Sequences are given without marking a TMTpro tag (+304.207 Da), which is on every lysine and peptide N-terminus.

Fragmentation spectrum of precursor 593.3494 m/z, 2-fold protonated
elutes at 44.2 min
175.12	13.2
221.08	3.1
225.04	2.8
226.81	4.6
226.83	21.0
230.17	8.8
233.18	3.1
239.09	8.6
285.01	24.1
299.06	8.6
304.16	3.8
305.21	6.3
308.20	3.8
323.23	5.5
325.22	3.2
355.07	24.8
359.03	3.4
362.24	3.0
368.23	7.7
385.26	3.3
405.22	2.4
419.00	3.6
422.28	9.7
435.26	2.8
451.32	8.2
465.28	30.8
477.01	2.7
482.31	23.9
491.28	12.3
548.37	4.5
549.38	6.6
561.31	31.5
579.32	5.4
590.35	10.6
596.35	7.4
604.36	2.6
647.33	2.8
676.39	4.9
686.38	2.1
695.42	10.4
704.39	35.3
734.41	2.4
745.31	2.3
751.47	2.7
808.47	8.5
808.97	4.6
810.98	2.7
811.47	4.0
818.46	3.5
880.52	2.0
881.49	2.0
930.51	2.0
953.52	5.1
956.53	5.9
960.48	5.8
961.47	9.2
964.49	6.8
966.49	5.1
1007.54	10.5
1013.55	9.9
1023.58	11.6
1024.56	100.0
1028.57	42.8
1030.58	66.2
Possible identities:
- GEVNPPLR, 99%
Modifications: only the fixed ones; Monoisotopic mass: 1184.6838 Da; Precursor error: +0.4 ppm; Backbone bonds with an ion: 6 of 7; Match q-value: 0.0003; Order taken from the database: P6-L7
Ions assigned: 704.39 (b4) | 465.28 (y4-NH3) | 482.31 (y4) | 175.12 (y1) | 491.28 (b2) | 590.35 (b3) | 695.42 (y6) | 368.23 (y3-NH3) | 596.35 (y5) | 305.21 (intact tag) | 579.32 (y5-NH3) | 676.39 (a4) | 308.20 (internal-PPL) | 385.26 (y3) | 362.24 (b1) | 686.38 (b4-H2O)

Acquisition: Digestion was done with trypsin. Instrument of acquisition: Orbitrap Fusion Lumos.